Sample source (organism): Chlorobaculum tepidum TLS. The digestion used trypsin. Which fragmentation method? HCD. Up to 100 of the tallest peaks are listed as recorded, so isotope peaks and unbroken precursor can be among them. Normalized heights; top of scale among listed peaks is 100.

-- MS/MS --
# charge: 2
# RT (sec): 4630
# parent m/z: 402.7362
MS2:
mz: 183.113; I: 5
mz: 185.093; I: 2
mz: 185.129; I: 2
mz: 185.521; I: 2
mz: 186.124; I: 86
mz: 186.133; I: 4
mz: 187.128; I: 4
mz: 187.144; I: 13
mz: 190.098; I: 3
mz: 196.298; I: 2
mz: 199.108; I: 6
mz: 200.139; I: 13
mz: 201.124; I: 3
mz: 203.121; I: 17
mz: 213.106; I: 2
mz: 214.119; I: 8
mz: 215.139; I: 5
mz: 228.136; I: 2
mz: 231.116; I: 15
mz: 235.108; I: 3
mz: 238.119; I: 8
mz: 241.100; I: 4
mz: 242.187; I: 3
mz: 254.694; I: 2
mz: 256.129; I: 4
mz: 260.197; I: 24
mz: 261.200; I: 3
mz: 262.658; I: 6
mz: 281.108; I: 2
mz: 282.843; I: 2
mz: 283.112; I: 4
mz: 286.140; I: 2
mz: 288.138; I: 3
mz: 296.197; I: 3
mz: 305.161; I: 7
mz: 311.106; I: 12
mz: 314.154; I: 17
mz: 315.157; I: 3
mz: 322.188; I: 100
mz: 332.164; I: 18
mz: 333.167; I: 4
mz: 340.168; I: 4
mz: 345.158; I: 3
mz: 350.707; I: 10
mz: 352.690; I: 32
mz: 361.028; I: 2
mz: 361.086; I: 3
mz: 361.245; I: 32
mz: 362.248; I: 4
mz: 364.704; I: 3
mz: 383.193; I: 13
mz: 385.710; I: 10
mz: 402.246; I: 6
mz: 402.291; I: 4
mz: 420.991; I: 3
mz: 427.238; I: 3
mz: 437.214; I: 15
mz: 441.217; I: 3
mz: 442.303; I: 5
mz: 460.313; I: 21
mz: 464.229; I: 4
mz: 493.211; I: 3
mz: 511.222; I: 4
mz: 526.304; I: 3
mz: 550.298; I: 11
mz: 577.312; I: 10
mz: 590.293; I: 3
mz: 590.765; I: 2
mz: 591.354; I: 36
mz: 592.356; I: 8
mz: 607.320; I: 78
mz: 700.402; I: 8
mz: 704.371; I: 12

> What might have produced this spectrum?
1) NVMVTLK 95%

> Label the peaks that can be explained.
260.197 [y2], 361.245 [y3], 460.313 [y4], 591.354 [y5], 214.119 [b2], 345.158 [b3], 242.187 [y2-H2O], 442.303 [y4-H2O], 186.124 [a2], 314.154 [int. MVT-H2O], 332.164 [int. MVT], 187.128 [a2 M+1], 261.200 [y2 M+1], 315.157 [int. MVT-H2O M+1], 333.167 [int. MVT M+1], 362.248 [y3 M+1], 592.356 [y5 M+1]
Probably co-isolated: TPGIDFR, charge 2, m/z 403.21; its peaks: 199.108 [b2], 256.129 [b3], 322.188 [y2], 437.214 [y3], 550.298 [y4], 607.320 [y5], 704.371 [y6]